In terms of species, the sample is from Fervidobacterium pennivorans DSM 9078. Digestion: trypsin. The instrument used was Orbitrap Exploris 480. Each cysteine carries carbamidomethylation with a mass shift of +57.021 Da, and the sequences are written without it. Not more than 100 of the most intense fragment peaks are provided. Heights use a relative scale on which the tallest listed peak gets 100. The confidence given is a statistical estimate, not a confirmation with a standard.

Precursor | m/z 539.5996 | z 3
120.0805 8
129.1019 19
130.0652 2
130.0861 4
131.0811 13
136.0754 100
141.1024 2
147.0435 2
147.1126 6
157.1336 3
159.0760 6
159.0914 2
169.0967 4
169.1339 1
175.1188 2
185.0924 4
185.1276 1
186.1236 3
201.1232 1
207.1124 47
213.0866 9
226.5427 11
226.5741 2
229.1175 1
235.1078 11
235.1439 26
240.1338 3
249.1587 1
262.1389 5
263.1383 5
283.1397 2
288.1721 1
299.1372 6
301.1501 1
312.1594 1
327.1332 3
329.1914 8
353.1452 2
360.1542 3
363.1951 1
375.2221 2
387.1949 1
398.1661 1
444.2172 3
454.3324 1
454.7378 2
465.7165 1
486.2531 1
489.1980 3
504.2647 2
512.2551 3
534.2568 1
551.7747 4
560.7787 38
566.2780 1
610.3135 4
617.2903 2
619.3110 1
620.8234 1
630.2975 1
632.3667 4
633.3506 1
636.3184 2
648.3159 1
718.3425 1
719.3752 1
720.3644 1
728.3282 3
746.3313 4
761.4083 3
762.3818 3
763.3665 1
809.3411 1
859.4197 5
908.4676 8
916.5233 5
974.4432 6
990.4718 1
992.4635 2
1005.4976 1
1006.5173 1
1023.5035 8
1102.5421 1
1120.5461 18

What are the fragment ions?
y1+ +K 147.1126
y2+ +D 262.1389
y3+ +I 375.2221
y4+ +E 504.2647
y5+ +K 632.3667
y6+ +E 761.4083
y7+ +F 908.4676
y7++ 454.7378
y8+ +D 1023.5035
y8++ 512.2551
y9+ +P 1120.5461
y9++ 560.7787
y10++ +V 610.3135
b2+ +AY 235.1078
b3+ +Y 398.1661
y1-H2O+ 129.1019
y1-NH3+ 130.0861
y4-H2O+ 486.2531
y8-H2O+ 1005.4976
y9-H2O+ 1102.5421
y9-H2O++ 551.7747
a2+ 207.1124
internal PD-CO 185.0924
internal ID-CO 201.1232
internal PD 213.0866
internal ID 229.1175
internal YV-CO 235.1439
internal YV 263.1383
internal YY-CO 299.1372
internal YY 327.1332
internal PDF 360.1542
internal PDFE 489.1980
internal FEKE 534.2568
internal PDFEK 617.2903
internal PDFEKE 746.3313
F immonium 120.0805
Y immonium 136.0754

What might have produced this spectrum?
- AYYVPDFEKEIDK (0.99)